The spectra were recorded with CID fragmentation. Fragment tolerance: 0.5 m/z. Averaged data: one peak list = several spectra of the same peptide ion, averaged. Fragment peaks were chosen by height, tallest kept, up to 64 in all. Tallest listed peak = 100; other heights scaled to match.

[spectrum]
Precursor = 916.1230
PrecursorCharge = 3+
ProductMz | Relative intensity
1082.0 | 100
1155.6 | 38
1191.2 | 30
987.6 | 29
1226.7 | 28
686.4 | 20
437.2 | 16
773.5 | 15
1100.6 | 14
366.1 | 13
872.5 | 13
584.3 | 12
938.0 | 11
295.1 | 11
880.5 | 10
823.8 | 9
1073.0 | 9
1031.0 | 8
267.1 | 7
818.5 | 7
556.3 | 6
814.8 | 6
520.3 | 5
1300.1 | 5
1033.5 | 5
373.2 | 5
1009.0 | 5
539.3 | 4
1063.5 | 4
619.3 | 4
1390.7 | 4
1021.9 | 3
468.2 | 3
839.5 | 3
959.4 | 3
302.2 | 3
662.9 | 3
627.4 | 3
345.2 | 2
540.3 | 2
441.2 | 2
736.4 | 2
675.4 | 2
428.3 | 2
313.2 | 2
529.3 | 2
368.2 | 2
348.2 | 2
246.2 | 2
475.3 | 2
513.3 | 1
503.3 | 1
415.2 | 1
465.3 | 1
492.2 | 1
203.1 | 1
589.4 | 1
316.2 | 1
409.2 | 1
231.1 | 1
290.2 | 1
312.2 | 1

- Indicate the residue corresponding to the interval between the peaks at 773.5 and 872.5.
  Subtraction gives 99.0, which matches the residue mass of valine (V) (99.1).

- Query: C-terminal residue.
  K, that is, lysine.

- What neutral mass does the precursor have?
  2745.347 Da, obtained as 3 × (m/z − 1.00728).

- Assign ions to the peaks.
  246.2 [y2 +VK], 589.4 [y6], 686.4 [y7 +P], 773.5 [y8 +S], 872.5 [y9 +V], 987.6 [y10 +D], 1100.6 [y11 +I], 619.3 [y12(2+) +H], 662.9 [y13(2+) +S], 736.4 [y14(2+) +F], 1033.5 [y19(2+)], 1082.0 [y20(2+) +P], 1155.6 [y21(2+) +F], 1191.2 [y22(2+) +A], 1226.7 [y23(2+) +A], 1300.1 [y24(2+) +F], 295.1 [b2 +M[Oxidation]F], 366.1 [b3 +A], 437.2 [b4 +A], 584.3 [b5 +F], 823.8 [b14(2+)], 880.5 [b15(2+) +I], 938.0 [b16(2+) +D], 1031.0 [b18(2+) +VS], 1073.0 [y20-18(2+)], 814.8 [b14-18(2+)], 1021.9 [b18-18(2+)], 267.1 [a2], 556.3 [a5]

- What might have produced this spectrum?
  #1 M[Oxidation]FAAFPTTKTYFSHIDVSPGSAQVK, 99%

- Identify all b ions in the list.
  b2, b3, b4, b5, b14, b15, b16 and b18.

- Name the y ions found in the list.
  y2, y6, y7, y8, y9, y10, y11, y12, y13, y14, y19, y20, y21, y22, y23 and y24.

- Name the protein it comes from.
  Hemoglobin subunit alpha-1/2 (Hba1, P01946), residues 33 to 57.